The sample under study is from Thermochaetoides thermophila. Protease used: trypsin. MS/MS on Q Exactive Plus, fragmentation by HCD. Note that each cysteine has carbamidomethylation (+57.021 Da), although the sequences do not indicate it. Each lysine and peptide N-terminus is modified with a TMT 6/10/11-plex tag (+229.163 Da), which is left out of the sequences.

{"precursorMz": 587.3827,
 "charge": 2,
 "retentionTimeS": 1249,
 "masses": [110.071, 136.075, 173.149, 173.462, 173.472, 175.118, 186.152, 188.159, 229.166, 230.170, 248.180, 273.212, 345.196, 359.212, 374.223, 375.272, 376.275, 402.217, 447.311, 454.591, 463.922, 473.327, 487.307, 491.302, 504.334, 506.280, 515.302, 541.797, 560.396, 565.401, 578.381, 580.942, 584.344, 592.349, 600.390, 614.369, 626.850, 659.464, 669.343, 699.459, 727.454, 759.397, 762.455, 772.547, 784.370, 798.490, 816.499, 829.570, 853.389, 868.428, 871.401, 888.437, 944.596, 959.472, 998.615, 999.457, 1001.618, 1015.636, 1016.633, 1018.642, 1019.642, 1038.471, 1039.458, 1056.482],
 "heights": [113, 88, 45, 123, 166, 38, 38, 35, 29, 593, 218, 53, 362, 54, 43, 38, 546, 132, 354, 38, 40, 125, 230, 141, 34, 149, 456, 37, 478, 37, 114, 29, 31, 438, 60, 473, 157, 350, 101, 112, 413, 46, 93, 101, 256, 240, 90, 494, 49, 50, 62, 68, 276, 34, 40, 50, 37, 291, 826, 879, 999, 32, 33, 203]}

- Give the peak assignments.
  376.275 -> y1, 447.311 -> y2, 560.396 -> y3, 659.464 -> y4, 772.547 -> y5, 829.570 -> y6, 345.196 -> b1, 402.217 -> b2, 515.302 -> b3, 614.369 -> b4, 727.454 -> b5, 798.490 -> b6, 374.223 -> a2, 487.307 -> a3, 699.459 -> a5, 578.381 -> parent-H2O++, 230.170 -> tag ion

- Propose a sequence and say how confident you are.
  DGLVLAK (near certain, 99%)